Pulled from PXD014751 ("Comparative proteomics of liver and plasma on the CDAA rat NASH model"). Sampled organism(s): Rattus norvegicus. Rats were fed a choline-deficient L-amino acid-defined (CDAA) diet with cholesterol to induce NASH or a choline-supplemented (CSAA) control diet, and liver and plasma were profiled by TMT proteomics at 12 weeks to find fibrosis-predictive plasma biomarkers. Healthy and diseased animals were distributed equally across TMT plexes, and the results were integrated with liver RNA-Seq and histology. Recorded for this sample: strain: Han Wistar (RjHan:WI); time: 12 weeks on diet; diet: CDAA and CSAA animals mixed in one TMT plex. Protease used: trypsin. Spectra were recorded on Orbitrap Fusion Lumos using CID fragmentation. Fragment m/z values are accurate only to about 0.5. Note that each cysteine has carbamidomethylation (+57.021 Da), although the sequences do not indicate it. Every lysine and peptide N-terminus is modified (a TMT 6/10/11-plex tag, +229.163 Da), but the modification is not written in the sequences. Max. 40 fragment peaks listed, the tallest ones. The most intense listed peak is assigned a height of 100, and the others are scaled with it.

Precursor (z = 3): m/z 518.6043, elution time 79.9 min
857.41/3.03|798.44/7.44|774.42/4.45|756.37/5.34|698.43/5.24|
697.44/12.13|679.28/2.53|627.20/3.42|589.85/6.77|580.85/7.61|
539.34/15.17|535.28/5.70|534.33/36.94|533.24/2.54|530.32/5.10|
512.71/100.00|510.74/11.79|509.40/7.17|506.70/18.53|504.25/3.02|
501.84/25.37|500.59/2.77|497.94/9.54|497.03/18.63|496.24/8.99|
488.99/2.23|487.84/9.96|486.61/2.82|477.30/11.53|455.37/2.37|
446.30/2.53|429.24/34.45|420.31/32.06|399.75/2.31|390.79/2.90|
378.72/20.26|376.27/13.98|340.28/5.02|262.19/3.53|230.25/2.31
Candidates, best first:
1. EHMETYGTK	99%
Chemical formula: C62[13C]8H110N14[15N]2O21S
Monoisotopic mass: 1552.7961 Da
Precursor error: -3.2 ppm
Matched intensity: 74%
Cleavages seen: 7 of 8
Order not shown by the fragments: E1-H2
Peak labels: 376.27 (y(1)), 378.72 (b(4)(2+)), 399.75 (y(5)(2+)), 420.31 (b(5)-18(2+)), 429.24 (b(5)(2+)), 477.30 (y(2)), 496.24 (b(2)), 501.84 (b(6)-18(2+)), 510.74 (b(6)(2+)), 512.71 (parent-18(3+)), 534.33 (y(3)), 535.28 (y(3) 13C), 539.34 (b(7)(2+)), 627.20 (b(3)), 697.44 (y(4)), 698.43 (y(4) 13C), 756.37 (b(4)), 798.44 (y(5)), 857.41 (b(5))